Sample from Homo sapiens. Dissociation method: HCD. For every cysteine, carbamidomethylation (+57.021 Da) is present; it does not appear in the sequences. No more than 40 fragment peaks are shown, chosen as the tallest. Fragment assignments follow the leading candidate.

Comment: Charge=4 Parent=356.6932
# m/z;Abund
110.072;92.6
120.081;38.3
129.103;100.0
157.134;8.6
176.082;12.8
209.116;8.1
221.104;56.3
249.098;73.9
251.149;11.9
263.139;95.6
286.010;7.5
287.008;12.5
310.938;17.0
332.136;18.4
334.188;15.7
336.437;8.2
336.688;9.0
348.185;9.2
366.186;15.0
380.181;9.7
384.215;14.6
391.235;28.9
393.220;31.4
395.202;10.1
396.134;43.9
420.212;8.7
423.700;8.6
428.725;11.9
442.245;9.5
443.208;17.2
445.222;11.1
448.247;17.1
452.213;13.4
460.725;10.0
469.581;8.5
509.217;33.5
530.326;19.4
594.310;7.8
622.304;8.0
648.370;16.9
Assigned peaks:
y2 +PF 263.14
y3 +K 391.24
y6 +SGI 648.37
y7++ +H 393.22
b8++ 460.73
y7-H2O++ 384.22
b2-NH3 249.10
b3-NH3 396.13
b4-NH3 509.22
b5-NH3 622.30
b6-NH3++ 380.18
b7-NH3++ 423.70
b8-NH3++ 452.21
internal IH 251.15
internal IHSG 395.20
H immonium 110.07
F immonium 120.08
Interpretation: QHM[Oxidation]LIHSGIKPF 0.90
PTMs: oxidation on M3 | Molecular formula: C65H102N18O16S | Theoretical neutral mass: 1422.7442 Da | Mass error: -0.3 ppm | Intensity explained: 57% | Backbone bonds with an ion: 5 of 11 | Protein match: Zinc finger and BTB domain-containing protein 44 (ZBTB44, Q8NCP5) | Protein positions: 416-427 | Protein's organism: Homo sapiens | Residues whose order the peaks leave open: Q1-I5, S7-G8, P11-F12